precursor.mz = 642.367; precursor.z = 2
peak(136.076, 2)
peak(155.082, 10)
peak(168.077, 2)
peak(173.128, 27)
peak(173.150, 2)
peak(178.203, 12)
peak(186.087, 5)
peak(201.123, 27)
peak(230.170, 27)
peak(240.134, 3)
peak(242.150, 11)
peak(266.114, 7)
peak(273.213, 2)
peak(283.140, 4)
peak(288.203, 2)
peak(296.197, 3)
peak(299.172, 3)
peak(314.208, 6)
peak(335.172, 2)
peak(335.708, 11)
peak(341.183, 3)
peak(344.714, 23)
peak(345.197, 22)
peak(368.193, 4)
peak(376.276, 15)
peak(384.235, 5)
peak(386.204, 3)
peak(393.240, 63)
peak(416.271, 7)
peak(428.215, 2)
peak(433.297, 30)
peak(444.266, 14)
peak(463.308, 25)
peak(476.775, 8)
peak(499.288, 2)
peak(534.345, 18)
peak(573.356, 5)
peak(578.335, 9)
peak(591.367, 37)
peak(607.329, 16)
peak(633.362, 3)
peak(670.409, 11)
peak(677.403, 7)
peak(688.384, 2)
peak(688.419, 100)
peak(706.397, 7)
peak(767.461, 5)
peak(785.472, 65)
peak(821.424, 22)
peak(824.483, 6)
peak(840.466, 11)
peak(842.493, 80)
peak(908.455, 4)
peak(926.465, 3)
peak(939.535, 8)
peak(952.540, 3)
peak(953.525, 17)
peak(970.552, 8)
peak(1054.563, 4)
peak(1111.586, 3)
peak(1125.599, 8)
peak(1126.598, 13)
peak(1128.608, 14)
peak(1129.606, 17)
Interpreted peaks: {"y(1)": 376.276, "y(2)": 463.308, "y(3)": 578.335, "y(4)": 677.403, "y(5)": 840.466, "y(6)": 939.535, "b(1)": 345.197, "b(2)": 444.266, "b(3)": 607.329, "b(4)": 706.397, "b(5)": 821.424, "b(6)": 908.455, "b(4)-H2O": 688.384, "a(2)": 416.271, "prec-H2O^2": 633.362, "immonium Y": 136.076, "intact tag": 230.170}
Proposed peptide: (tmt)-DVYVDSK(tmt)
Confidence: near certain
Mods: a TMT 6/10/11-plex tag on the N-terminus and a TMT 6/10/11-plex tag on K7 | Elemental formula: C52[13C]8H96N10[15N]2O18 | Share of listed intensity explained: 22% | Bonds covered: 6 of 6 | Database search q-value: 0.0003 | From protein: NADH dehydrogenase [ubiquinone] 1 alpha subcomplex assembly factor 4 (Ndufaf4, Q9D1H6) | Location: 67-73 | Protein's organism: Mus musculus | Precursor neutral mass: 1282.719 Da

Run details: Taxonomy: Mus musculus. The sample: run type: fraction series; material: liver; genotype: Hlcs floxed; time: 24 h fasted; tmt mix: eGFP-injected control and iCre-injected Hlcs liver knockout; fraction: 15. The peptides come from proteins digested with trypsin. Mass spectrometer: Orbitrap Fusion Lumos. Fragmentation method: HCD.